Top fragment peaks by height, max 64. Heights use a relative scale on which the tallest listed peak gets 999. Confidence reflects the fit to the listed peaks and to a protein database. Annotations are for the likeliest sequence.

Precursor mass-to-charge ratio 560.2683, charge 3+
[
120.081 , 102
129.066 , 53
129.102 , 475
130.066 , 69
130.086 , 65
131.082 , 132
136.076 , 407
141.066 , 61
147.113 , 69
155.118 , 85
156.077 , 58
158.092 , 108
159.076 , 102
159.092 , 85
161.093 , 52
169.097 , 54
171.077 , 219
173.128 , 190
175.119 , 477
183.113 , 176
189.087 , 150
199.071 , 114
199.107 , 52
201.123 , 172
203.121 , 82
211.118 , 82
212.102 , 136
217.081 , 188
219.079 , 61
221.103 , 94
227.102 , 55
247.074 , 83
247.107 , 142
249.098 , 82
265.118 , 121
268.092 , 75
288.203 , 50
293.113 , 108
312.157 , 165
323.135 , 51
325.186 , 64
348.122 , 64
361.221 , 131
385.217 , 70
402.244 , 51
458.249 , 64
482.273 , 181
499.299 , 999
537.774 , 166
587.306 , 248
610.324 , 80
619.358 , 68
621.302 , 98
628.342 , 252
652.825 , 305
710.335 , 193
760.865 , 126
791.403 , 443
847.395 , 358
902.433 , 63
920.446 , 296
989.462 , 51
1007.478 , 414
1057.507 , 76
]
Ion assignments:
| m/z | ion |
|---|---|
| 175.119 | y1 +R |
| 361.221 | y3 +SV |
| 621.302 | y5 +ME |
| 847.395 | y7 +PE |
| 537.774 | y9++ +AR |
| 587.306 | y10++ +V |
| 652.825 | y11++ +M |
| 710.335 | y12++ +D |
| 760.865 | y13++ +T |
| 159.076 | b2 +AS |
| 158.092 | y1-NH3 |
| 1057.507 | y9-NH3 |
| 141.066 | b2-H2O |
| 131.082 | a2 |
| 348.122 | internal TDM |
Peptide candidates:
1. ASTDMVARPEMESVR	99%
Modified residues: none | Formula: C67H115N21O25S2 | Calculated mass: 1677.7814 Da | Cleavages seen: 9 of 14 | Measured neutral mass: 1677.783 Da | Residues whose order the peaks leave open: A1-S2, A7-R8, P9-E10, M11-E12, S13-V14

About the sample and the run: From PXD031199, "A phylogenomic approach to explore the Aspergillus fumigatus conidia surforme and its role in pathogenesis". Conditions of this sample: material: conidial surface peptides (trypsin shaving); medium: potato dextrose agar. Proteins were digested with trypsin. Acquisition instrument: Q Exactive HF.